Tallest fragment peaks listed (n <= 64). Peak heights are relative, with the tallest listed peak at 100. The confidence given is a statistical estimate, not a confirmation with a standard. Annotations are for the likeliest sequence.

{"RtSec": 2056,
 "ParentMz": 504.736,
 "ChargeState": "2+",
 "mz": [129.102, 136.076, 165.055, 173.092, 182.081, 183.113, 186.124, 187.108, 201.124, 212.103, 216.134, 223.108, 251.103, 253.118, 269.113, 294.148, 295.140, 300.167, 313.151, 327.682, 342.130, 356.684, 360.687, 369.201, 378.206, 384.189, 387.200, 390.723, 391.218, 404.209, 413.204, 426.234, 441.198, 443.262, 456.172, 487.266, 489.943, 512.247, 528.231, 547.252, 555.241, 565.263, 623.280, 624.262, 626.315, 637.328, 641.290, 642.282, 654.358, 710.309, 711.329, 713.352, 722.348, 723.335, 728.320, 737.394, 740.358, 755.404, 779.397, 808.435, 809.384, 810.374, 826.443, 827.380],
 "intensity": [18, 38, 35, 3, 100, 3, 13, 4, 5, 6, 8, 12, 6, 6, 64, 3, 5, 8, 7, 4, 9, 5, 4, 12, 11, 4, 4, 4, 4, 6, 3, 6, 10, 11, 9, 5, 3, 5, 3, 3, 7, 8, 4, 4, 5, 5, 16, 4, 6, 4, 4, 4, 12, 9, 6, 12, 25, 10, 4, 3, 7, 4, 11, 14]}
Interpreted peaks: 136.076: immonium Y | 182.081: y1 | 186.124: b2 | 187.108: internal VS | 212.103: internal NP | 251.103: y2-H2O | 269.113: y2 | 300.167: b3 | 342.130: internal PDE | 441.198: internal PDEV | 456.172: internal NPDE | 512.247: b5 | 528.231: internal PDEVS | 623.280: b6-H2O | 624.262: b6-NH3 | 641.290: b6 | 722.348: b7-H2O | 723.335: b7-NH3 | 740.358: b7 | 809.384: b8-H2O
Proposed sequence: GKNPDEVSY
Posterior probability: 99%
Lower-ranked matches: none close
Monoisotopic mass: 1007.4560 Da | Bond coverage: 6 of 8 | Protein: Pre-mRNA-splicing factor SLU7 (SLU7, O95391) | Location: 301-309 | Species: Homo sapiens | Residues the ladder does not order: G1-K2, P4-D5

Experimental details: The sample under study is from Homo sapiens. The sample: extract: HLA-I bound peptides (immunoprecipitation). These peptides were analyzed without prior protease digestion. Run on Orbitrap Fusion Lumos, fragmented with HCD.